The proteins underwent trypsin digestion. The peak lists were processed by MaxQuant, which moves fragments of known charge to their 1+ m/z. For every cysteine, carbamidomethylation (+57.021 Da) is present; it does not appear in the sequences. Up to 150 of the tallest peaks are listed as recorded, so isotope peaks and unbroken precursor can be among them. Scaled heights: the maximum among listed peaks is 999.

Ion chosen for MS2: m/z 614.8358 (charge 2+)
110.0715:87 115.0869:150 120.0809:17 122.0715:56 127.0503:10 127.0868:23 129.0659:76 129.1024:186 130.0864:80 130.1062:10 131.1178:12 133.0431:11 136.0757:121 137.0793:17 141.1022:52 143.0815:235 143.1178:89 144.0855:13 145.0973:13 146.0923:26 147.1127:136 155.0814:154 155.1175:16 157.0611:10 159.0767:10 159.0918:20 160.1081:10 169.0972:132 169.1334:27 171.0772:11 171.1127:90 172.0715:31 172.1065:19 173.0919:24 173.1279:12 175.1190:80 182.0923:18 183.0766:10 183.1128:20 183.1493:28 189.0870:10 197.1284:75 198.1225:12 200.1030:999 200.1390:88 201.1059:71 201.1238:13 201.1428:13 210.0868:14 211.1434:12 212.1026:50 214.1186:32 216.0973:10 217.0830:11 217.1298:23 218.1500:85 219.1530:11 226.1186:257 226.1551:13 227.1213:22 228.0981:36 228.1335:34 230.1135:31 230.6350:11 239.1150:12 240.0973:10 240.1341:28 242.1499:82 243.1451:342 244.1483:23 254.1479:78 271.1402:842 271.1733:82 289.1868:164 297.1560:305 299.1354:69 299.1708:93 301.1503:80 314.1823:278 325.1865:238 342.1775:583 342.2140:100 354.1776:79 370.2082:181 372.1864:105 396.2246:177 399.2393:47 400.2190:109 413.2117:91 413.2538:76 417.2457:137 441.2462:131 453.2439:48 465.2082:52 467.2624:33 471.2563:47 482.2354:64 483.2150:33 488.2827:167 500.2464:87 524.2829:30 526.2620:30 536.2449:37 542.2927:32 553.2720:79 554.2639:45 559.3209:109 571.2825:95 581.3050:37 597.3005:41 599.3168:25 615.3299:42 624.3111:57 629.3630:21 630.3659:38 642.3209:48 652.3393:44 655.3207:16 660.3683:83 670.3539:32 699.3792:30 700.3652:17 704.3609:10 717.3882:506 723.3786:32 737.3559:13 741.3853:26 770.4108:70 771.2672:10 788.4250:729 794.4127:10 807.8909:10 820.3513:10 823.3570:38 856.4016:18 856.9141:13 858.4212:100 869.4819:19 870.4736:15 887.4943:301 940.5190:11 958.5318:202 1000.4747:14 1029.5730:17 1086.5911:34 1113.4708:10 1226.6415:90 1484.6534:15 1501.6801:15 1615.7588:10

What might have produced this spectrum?
AAGAAVAGTAAQAAK, probability 0.99

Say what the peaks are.
200.1030 [b3], 271.1402 [b4], 788.4250 [y9], 342.1775 [b5], 717.3882 [y8], 243.1451 [a4], 887.4943 [y10], 314.1823 [a5], 143.0815 [b2], 958.5318 [y11], 129.1024 [y1-H2O], 488.2827 [y5], 289.1868 [y3], 155.0814 [int(TA-H2O)], 115.0869 [a2], 417.2457 [y4], 147.1127 [y1], 441.2462 [b6], 400.2190 [y4-NH3], 559.3209 [y6], 372.1864 [int(TAAQ)], 299.1708 [int(GAAV)], 171.1127 [int(AV)], 143.1178 [int(AV-CO)], 200.1390 [y2-H2O], 218.1500 [y2], 660.3683 [y7], 242.1499 [int(AAV)], 301.1503 [int(AGTA)], 130.0864 [y1-NH3], 413.2538 [a6], 129.0659 [int(AG)], 201.1059 [b3 isotope], 770.4108 [y9-H2O], 212.1026 [int(AGT-H2O)], 471.2563 [y5-NH3], 652.3393 [b9-H2O], 1086.5911 [y13], 228.1335 [int(VAG)], 542.2927 [y6-NH3], 723.3786 [b10-H2O], 670.3539 [b9], 230.1135 [int(AGT)], 699.3792 [y8-H2O], 741.3853 [b10], 173.0919 [int(TA)], 244.1483 [a4 isotope], 172.1065 [a3], 869.4819 [y10-H2O], 182.0923 [b3-H2O], 1029.5730 [y12], 700.3652 [y8-NH3], 870.4736 [y10-NH3], 201.1238 [y2-NH3], 145.0973 [int(TA-CO)], 201.1428 [y2-H2O isotope], 144.0855 [b2 isotope], 219.1530 [y2 isotope], 940.5190 [y11-H2O], 794.4127 [b11-H2O], 130.1062 [y1-H2O isotope], 159.0767 [int(GT)]